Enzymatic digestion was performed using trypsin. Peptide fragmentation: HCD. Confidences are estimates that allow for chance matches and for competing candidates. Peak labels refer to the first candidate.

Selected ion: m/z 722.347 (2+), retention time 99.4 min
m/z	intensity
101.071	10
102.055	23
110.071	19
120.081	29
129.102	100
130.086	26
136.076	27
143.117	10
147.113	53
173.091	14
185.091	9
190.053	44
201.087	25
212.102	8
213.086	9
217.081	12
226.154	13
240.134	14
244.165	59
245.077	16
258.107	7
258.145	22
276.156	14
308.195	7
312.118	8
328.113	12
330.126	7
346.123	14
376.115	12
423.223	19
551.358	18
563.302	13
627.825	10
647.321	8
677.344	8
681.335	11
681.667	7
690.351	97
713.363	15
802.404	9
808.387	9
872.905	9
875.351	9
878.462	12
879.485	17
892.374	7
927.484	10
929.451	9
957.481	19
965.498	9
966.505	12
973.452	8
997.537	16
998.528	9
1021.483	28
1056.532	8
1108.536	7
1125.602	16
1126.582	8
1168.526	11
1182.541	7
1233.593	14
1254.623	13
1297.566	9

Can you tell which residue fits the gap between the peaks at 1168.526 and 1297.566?
The gap equals 129.040 and corresponds to glutamate (E), which has a residue mass of 129.043.

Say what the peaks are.
- 147.113: y1 +K
- 276.156: y2 +E
- 423.223: y3 +F
- 997.537: y8
- 1125.602: y10 +GA
- 563.302: y10 2+
- 627.825: y11 2+ +E
- 190.053: b1 +[+42.0106]-M[+15.9949]
- 376.115: b3 +EG
- 1021.483: b9
- 1168.526: b10 +F
- 1297.566: b11 +E
- 129.102: y1-H2O
- 130.086: y1-NH3
- 258.145: y2-H2O
- 312.118: b3-CH4SO
- 957.481: b9-CH4SO
- 1233.593: b11-CH4SO
- 690.351: p-CH4SO 2+
- 258.107: int. EGA
- 102.055: imm. E
- 120.081: imm. F
- 136.076: imm. Y

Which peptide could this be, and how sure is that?
- [+42.0106]-M[+15.9949]EGAGYRVVFEK, firm